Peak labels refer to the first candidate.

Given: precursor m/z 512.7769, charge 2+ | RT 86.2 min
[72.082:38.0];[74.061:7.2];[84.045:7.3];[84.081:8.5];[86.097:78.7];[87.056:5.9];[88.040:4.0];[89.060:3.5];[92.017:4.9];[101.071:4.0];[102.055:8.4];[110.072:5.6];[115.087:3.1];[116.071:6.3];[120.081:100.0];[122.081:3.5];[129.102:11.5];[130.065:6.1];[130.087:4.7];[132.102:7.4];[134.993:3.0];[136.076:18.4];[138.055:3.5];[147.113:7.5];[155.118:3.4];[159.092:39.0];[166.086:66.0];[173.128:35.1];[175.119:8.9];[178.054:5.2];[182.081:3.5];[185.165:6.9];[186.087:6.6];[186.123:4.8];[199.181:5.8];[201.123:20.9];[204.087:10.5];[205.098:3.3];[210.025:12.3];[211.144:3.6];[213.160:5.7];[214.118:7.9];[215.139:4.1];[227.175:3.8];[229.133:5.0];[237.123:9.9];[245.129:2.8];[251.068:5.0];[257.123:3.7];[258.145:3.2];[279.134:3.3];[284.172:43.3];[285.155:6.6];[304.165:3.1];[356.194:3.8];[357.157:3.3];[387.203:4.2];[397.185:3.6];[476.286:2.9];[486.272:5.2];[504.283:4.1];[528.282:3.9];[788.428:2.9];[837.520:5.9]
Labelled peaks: y1 +F (166.086), y2 +A (237.123), b2 +SL (201.123), b5 +FGV (504.283), b8 +VNA (788.428), b4-H2O (387.203), b5-H2O (486.272), a2 (173.128), a5 (476.286), internal-NA (186.087), internal-VN-CO (186.123), internal-FG (205.098), internal-VN (214.118), internal-NAA (257.123), internal-VNA (285.155), internal-FGV (304.165), internal-VNAA (356.194), imm(V) (72.082), imm(L/I) (86.097), imm(N) (87.056), imm(F) (120.081)
Best candidate: SLFGVVNAAF (0.40)
Observed mass: 1023.539 Da

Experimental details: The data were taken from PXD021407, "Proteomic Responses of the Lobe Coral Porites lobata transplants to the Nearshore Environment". The specimen is from Porites lobata. Reciprocal transplant experiment with lobe coral colonies from a polluted nearshore site and a less polluted offshore site, testing whether the populations are locally adapted. Fragments of three colonies per population were back- or cross-transplanted for 30 days (4 origin-by-site treatments) and the coral host proteome was compared. Cleavage enzyme: trypsin. The instrument in this experiment was Q Exactive; ions were fragmented by HCD.